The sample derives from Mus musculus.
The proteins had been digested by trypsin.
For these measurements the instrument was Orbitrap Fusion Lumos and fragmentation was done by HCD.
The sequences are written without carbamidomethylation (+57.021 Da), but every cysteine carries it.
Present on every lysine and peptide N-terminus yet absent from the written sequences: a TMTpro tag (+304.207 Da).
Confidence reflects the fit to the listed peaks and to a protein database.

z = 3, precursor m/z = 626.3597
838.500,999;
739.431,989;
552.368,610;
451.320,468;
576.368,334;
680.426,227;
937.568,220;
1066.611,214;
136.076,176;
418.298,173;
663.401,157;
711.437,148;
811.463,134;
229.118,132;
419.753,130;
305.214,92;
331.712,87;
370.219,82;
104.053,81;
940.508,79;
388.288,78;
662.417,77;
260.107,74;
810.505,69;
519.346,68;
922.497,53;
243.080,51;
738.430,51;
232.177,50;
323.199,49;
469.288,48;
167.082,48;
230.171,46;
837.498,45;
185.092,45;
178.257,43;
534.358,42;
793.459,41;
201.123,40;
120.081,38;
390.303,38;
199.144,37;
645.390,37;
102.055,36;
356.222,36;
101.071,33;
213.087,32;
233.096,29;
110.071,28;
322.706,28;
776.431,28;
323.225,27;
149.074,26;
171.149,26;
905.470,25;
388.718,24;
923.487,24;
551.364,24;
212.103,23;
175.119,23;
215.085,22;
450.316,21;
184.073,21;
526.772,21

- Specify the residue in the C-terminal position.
  Lysine [K].

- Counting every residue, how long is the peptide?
  Peptide length = 11 residues.

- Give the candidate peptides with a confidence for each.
    ITGYVVEMQTK 99%

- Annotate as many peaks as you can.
  451.320 [y1] | 552.368 [y2] | 680.426 [y3] | 811.463 [y4] | 940.508 [y5] | 418.298 [b1] | 519.346 [b2] | 576.368 [b3] | 739.431 [b4] | 838.500 [b5] | 937.568 [b6] | 1066.611 [b7] | 534.358 [y2-H2O] | 662.417 [y3-H2O] | 663.401 [y3-NH3] | 331.712 [y3-H2O^2] | 793.459 [y4-H2O] | 922.497 [y5-H2O] | 923.487 [y5-NH3] | 390.303 [a1] | 711.437 [a4] | 810.505 [a5] | 171.149 [int(VV-CO)] | 199.144 [int(VV)] | 201.123 [int(VE-CO)] | 229.118 [int(VE)] | 260.107 [int(MQ)] | 101.071 [immonium Q] | 102.055 [immonium E] | 104.053 [immonium M] | 136.076 [immonium Y] | 305.214 [cleaved tag]

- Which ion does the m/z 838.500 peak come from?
  m/z 838.500 is assigned as b5, that is, the first 5 residues (ITGYV), charge 1+.